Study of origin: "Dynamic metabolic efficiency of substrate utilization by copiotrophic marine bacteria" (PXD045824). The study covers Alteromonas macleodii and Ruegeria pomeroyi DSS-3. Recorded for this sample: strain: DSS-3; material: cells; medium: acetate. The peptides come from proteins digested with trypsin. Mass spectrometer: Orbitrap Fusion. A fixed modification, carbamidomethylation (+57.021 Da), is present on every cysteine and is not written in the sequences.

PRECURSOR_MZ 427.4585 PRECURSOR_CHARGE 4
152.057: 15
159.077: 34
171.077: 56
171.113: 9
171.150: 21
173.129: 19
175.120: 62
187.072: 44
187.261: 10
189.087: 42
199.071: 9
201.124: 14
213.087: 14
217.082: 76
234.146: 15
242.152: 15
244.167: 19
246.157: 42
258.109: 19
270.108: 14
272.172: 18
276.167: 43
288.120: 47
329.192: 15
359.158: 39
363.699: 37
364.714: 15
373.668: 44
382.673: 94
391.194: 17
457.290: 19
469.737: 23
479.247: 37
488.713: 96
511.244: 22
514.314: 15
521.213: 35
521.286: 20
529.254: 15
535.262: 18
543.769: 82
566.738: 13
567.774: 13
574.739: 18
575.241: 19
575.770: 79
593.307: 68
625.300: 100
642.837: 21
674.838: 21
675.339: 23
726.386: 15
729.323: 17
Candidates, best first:
  TDAAVVENDRDM[+15.9949]RAK - 99%
Precursor error: -0.3 ppm; Share of listed intensity explained: 45%; Bonds covered: 7 of 14; Stretches of unproven order: T1-D2, N8-D11, M12-K15
Peak annotations:
| m/z | ion |
|---|---|
| 521.29 | y4 |
| 511.24 | y8++ |
| 575.77 | y9++ +E |
| 625.30 | y10++ +V |
| 674.84 | y11++ +V |
| 217.08 | b2 +TD |
| 288.12 | b3 +A |
| 359.16 | b4 +A |
| 201.12 | y2-NH3 |
| 457.29 | y4-CH4SO |
| 479.25 | y8-CH4SO++ |
| 543.77 | y9-CH4SO++ |
| 593.31 | y10-CH4SO++ |
| 642.84 | y11-CH4SO++ |
| 199.07 | b2-H2O |
| 270.11 | b3-H2O |
| 189.09 | a2 |
| 242.15 | int AAV |
| 258.11 | int DAA |
| 675.34 | y11++ isotope |